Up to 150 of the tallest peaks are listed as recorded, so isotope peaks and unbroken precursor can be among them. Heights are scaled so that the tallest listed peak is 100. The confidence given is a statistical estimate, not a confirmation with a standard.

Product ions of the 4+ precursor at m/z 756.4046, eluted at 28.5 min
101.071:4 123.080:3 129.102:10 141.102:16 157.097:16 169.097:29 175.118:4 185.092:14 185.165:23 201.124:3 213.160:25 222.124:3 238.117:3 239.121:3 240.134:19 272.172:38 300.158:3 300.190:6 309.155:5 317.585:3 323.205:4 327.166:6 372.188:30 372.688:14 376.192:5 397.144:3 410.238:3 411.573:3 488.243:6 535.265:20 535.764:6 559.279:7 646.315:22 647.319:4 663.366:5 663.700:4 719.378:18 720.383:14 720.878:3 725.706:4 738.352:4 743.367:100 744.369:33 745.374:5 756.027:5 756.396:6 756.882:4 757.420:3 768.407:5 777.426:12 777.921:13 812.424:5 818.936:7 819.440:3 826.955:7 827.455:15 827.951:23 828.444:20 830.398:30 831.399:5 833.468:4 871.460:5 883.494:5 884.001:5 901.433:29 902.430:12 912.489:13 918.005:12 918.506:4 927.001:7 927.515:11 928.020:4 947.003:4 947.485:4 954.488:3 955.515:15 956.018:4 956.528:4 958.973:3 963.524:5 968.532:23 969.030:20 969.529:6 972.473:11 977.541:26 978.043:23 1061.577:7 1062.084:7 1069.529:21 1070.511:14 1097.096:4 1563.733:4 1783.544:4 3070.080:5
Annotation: 101.071 is immonium Q, 141.102 is int PA-CO, 157.097 is int SP-CO, 169.097 is int PA, 175.118 is y1+, 185.092 is int SP, 185.165 is a2+, 201.124 is int LS, 213.160 is b2+, 240.134 is int PAA, 272.172 is y2+, 300.190 is b3+, 323.205 is int PPK, 327.166 is int PAAS, 372.188 is y7++, 372.688 is y7++ isotope, 410.238 is int SPPK, 488.243 is y4+, 535.265 is y11++, 535.764 is y11++ isotope, 559.279 is y5+, 646.315 is y6+, 647.319 is y6+ isotope, 743.367 is y7+, 744.369 is y7+ isotope, 745.374 is y7+ 2nd isotope, 756.396 is prec++++, 826.955 is b16++, 830.398 is y8+, 831.399 is y8+ isotope, 883.494 is b17++, 884.001 is b17++ isotope, 901.433 is y9+, 902.430 is y9+ isotope, 918.005 is b18-H2O++, 918.506 is b18-H2O++ isotope, 927.001 is b18++, 954.488 is y19-H2O++, 968.532 is b19-H2O++, 969.030 is b19-H2O++ isotope, 969.529 is b19-H2O++ 2nd isotope, 972.473 is y10+, 977.541 is b19++, 978.043 is b19++ isotope, 1061.577 is b21++, 1062.084 is b21++ isotope, 1069.529 is y11+, 1097.096 is b22++
Leading candidate: VLSPPKSGLAFSRPSQLSTPAASPSASEPR [99%]
Modifications: none | Formula: C132H216N38O43 | Calculated mass: 3021.5883 Da | Precursor mass error: +0.3 ppm | Share of listed intensity explained: 70% | Protein's organism: Homo sapiens | Neutral mass: 3021.589 Da | Stretches of unproven order: V1-L2, P4-Q16, S27-E28

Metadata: The sample was obtained from Homo sapiens. Sample conditions: material: ejaculated spermatozoa. enzyme=trypsin. Which fragmentation method? HCD.